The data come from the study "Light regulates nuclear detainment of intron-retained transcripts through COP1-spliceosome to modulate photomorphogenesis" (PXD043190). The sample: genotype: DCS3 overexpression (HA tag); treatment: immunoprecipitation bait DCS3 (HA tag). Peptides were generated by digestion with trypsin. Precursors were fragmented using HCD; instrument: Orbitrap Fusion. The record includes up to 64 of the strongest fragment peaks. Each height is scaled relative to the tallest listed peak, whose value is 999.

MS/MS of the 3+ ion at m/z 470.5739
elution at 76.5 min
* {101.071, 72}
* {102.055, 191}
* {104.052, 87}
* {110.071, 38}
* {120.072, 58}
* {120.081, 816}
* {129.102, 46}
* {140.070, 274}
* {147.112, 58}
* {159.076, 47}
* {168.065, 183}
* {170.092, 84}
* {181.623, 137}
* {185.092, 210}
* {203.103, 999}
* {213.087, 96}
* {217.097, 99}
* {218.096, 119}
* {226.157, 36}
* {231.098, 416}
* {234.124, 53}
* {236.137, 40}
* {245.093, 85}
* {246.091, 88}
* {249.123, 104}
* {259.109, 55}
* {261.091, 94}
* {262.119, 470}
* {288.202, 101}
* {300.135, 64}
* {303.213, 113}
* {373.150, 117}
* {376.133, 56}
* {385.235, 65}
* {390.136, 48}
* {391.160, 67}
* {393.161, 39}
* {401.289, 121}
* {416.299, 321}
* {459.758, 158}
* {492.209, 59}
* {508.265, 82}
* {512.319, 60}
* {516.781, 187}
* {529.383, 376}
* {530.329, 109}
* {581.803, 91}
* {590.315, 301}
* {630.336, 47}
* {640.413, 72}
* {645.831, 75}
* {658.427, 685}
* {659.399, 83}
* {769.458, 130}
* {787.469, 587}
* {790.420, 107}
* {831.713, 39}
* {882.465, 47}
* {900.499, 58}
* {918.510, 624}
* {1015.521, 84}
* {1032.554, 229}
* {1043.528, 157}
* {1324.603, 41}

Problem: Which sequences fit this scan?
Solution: TEFNMEEILRK
Match confidence: 99%
Other candidates: none found

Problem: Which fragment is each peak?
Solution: 203.103 -> a2 | 120.081 -> immonium F | 658.427 -> y5 | 918.510 -> y7 | 787.469 -> y6 | 262.119 -> int. FN | 231.098 -> b2 | 529.383 -> y4 | 416.299 -> y3 | 590.315 -> y9++ | 1032.554 -> y8 | 102.055 -> immonium E | 516.781 -> y8++ | 459.758 -> y7++ | 769.458 -> y6-H2O | 218.096 -> int. NM-CO | 373.150 -> int. EFN-H2O | 303.213 -> y2 | 213.087 -> b2-H2O | 261.091 -> int. ME | 581.803 -> y9-NH3++ | 246.091 -> int. NM | 104.052 -> immonium M | 1015.521 -> y8-NH3 | 508.265 -> y8-NH3++ | 645.831 -> y10-H2O++ | 640.413 -> y5-H2O | 391.160 -> int. EFN | 385.235 -> y6-H2O++ | 512.319 -> int. EILR | 492.209 -> b4 | 147.112 -> y1 | 900.499 -> y7-H2O | 234.124 -> int. FN-CO | 390.136 -> int. MEE | 129.102 -> y1-H2O | 393.161 -> int. FNM